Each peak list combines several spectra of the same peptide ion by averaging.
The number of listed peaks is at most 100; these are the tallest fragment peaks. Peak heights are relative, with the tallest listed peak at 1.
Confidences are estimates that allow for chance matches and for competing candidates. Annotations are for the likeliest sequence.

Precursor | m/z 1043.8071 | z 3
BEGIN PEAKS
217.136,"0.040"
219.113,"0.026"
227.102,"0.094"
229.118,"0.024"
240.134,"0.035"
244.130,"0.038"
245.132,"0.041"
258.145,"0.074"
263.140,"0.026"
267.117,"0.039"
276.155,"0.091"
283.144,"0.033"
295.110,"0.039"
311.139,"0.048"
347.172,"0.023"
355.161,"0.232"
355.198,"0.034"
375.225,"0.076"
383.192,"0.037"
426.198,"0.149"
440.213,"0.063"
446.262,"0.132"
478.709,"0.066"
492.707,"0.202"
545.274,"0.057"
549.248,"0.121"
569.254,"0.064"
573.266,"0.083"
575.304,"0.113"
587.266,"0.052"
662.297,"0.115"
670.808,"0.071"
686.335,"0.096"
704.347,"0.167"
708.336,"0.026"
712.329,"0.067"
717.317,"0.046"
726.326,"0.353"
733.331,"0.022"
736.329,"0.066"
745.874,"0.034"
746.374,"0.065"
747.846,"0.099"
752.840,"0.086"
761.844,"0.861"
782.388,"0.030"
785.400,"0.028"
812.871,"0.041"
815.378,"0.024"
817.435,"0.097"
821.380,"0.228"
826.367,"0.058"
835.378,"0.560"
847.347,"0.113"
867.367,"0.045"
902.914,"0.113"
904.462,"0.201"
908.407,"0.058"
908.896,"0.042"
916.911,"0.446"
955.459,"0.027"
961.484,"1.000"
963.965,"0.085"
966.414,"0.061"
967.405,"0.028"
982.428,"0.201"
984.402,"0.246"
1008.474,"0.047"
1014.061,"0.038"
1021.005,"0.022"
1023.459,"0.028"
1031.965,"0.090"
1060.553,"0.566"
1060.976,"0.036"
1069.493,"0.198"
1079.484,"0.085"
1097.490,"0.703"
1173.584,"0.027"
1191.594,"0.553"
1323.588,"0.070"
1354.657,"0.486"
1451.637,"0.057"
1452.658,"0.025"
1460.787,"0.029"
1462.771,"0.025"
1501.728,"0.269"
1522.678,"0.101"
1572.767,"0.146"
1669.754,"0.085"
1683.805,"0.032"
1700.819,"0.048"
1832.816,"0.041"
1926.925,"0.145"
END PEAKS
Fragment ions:
- 276.155: y2
- 375.225: y3
- 446.262: y4
- 575.304: y5
- 704.347: y6
- 817.435: y7
- 904.462: y8
- 961.484: y9
- 1060.553: y10
- 1191.594: y11
- 1354.657: y12
- 1501.728: y13
- 1572.767: y14
- 1700.819: y15
- 1926.925: y17
- 963.965: y17++
- 229.118: b2
- 258.145: y2-H2O
- 686.335: y6-H2O
- 1173.584: y11-H2O
- 1683.805: y15-NH3
- 244.130: int. VGS
- 347.172: int. QAF
- 355.161: int. PEQ
- 426.198: int. PEQA
- 573.266: int. PEQAF
- 736.329: int. PEQAFY
Match: (+58.01)-GIMEGEYDHLPEQAFYMVGSIEEAVEK - 0.99
Chemical formula: C138H205N31O48S2; Calculated mass: 3128.3995 Da; Matched intensity: 42%; Backbone bonds with an ion: 16 of 26; Source protein: ATP synthase subunit beta (atpD, P0ABB4); Location: 430-456

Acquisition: In terms of species, the sample is from Escherichia coli. Fragmentation = HCD.